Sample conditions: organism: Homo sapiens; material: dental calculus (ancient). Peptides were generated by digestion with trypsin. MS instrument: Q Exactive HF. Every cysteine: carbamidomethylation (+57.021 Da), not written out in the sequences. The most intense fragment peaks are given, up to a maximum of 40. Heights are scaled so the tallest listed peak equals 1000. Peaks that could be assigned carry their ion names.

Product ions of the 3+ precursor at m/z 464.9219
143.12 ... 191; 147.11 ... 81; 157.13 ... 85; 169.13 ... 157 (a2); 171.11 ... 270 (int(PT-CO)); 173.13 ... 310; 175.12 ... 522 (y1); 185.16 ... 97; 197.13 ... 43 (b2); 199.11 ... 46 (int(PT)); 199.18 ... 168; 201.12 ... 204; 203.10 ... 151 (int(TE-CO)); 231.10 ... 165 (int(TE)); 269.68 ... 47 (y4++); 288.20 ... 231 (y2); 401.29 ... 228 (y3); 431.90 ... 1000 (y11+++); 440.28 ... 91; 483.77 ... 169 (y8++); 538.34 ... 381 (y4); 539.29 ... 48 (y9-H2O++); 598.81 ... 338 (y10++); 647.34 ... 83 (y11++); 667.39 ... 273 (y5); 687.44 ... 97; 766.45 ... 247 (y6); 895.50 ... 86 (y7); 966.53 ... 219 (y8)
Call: VPTEAEVEHLLR (high)
PTMs: none; Formula: C61H101N17O20; Precursor mass error: +2.1 ppm; Explained intensity: 78%; Backbone bonds with an ion: 10 of 11; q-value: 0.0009; Observed mass: 1391.744 Da; Stretches of unproven order: T3-E4